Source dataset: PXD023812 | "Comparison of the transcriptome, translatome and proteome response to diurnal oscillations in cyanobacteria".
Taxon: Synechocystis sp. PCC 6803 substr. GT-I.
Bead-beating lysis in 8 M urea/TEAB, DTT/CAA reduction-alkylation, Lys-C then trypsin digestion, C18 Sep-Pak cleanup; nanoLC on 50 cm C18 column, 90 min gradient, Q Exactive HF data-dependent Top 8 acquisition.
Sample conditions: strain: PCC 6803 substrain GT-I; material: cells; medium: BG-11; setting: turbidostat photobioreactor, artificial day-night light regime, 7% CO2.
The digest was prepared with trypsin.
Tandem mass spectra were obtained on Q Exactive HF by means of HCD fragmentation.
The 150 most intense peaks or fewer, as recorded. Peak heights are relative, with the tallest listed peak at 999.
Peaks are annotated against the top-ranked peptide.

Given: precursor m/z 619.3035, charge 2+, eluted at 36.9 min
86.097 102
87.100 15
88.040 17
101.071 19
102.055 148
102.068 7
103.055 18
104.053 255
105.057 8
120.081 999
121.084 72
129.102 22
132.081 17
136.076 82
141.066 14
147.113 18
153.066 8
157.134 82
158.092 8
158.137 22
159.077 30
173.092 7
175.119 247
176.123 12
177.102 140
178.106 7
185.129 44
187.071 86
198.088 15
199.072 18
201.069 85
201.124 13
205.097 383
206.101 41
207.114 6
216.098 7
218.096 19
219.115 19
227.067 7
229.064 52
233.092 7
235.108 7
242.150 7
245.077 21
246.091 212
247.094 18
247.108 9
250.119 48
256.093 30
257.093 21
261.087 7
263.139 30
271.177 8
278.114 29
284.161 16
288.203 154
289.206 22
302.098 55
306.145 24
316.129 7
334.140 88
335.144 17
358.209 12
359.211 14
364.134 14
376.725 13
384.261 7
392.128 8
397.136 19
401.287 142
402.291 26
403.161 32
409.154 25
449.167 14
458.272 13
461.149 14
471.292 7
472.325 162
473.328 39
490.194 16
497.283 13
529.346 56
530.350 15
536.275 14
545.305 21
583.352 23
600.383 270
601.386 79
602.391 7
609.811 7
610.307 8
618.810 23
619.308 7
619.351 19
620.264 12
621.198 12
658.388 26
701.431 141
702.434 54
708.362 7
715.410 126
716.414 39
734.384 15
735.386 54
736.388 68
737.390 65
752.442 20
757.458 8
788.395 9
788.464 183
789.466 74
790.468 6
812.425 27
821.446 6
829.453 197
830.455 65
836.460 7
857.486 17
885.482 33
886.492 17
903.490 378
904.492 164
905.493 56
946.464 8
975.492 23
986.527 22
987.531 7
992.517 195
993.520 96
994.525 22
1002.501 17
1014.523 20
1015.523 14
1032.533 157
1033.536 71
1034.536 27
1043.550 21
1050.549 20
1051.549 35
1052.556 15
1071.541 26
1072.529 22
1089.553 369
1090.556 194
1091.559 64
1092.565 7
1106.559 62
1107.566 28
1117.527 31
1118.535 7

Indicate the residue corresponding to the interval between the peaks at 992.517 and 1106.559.
With a residue mass of 114.043, asparagine (N) matches the gap of 114.042.

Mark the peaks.
86.097 imm. L/I; 87.100 imm. L/I 13C; 88.040 imm. D; 101.071 imm. Q; 104.053 imm. M; 105.057 imm. M 13C; 136.076 imm. Y; 158.092 y1-NH3; 175.119 y1; 176.123 y1 13C; 218.096 a2; 229.064 b2-NH3; 246.091 b2; 247.094 b2 13C; 271.177 y2-NH3; 288.203 y2; 289.206 y2 13C; 358.209 y6^2; 384.261 y3-NH3; 392.128 b3-NH3; 401.287 y3; 402.291 y3 13C; 409.154 b3; 529.346 y4; 530.350 y4 13C; 583.352 y5-NH3; 600.383 y5; 601.386 y5 13C; 602.391 y5 13C2; 619.308 precursor^2; 621.198 b5-NH3; 715.410 y6; 716.414 y6 13C; 812.425 y7-NH3; 829.453 y7; 830.455 y7 13C; 975.492 y8-NH3; 992.517 y8; 993.520 y8 13C; 994.525 y8 13C2; 1106.559 y9; 1107.566 y9 13C

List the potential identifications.
MNYNDAQLLR
ID confidence: near certain, 99%

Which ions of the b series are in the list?
b2 and b3.